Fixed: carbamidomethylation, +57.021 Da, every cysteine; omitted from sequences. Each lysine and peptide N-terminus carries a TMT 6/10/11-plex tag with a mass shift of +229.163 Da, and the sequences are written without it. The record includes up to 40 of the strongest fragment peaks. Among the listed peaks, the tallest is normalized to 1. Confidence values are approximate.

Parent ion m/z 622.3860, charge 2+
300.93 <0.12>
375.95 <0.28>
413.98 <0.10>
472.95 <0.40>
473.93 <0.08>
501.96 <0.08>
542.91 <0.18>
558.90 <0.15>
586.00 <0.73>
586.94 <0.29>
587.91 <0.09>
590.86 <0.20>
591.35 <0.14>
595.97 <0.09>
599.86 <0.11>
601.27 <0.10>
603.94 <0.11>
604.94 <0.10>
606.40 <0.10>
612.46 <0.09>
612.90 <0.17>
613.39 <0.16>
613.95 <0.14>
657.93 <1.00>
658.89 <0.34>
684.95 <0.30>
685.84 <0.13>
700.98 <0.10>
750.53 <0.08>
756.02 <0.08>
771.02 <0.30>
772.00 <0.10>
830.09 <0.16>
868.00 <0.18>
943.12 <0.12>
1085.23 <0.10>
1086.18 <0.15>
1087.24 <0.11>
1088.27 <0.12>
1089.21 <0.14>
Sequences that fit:
* AIEDLPK	50%
* ALEDLPK	50%
Explained peaks for the first candidate:
300.93: b1
375.95: y1
413.98: b2
472.95: y2
473.93: y2 M+1
542.91: b3
586.00: y3
586.94: y3 M+1
612.90: p-H2O++
657.93: b4
658.89: b4 M+1
700.98: y4
771.02: b5
772.00: b5 M+1
830.09: y5
868.00: b6
943.12: y6

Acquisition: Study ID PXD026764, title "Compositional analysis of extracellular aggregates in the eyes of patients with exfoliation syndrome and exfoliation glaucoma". Species sampled: Homo sapiens. Lens capsule and aqueous humor from cataract surgery patients with exfoliation syndrome or exfoliation glaucoma were compared with cataract controls using TMT proteomics. The aim was to define the composition of exfoliation material and find biomarkers. Enzymatic digestion was performed using trypsin. Acquisition details: instrument Orbitrap Fusion, fragmentation CID. Expect fragment mass errors of up to 0.5 m/z.